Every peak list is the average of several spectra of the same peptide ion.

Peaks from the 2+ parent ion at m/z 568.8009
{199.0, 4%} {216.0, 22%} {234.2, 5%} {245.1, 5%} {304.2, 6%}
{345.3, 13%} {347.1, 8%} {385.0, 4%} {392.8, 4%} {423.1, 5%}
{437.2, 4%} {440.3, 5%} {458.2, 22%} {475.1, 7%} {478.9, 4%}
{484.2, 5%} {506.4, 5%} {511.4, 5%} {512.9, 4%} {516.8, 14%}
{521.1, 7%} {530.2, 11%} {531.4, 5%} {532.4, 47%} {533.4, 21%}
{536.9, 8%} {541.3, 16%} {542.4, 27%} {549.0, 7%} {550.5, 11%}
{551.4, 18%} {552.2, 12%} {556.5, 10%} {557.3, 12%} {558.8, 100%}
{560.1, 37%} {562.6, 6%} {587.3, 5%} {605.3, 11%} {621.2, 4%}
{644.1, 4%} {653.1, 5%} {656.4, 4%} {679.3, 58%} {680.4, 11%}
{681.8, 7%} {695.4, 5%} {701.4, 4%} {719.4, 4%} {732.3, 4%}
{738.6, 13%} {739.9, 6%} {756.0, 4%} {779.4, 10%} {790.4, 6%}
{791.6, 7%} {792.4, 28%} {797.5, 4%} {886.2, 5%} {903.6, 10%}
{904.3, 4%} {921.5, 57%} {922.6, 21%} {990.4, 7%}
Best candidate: SQELFGQISK, high
PTMs: none
Formula: C50H81N13O17
Monoisotopic mass: 1135.5873 Da
Explained intensity: 50%
From protein: Uncharacterized protein C1739.04c (SPCC1739.04c, O74466)
Residues whose order the peaks leave open: S1-Q2
Peaks accounted for: 234.2 = y2 | 347.1 = y3 | 475.1 = y4 | 532.4 = y5 | 679.3 = y6 | 792.4 = y7 | 921.5 = y8 | 216.0 = b2 | 345.3 = b3 | 458.2 = b4 | 605.3 = b5 | 790.4 = b7 | 903.6 = b8 | 990.4 = b9 | 199.0 = b2-NH3 | 440.3 = b4-H2O | 587.3 = b5-H2O | 560.1 = parent-H2O²⁺ | 533.4 = y5 isotope | 680.4 = y6 isotope | 922.6 = y8 isotope

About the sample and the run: The sample under study is from Schizosaccharomyces pombe. The method of fragmentation was CID. Expect fragment mass errors of up to 0.5 m/z.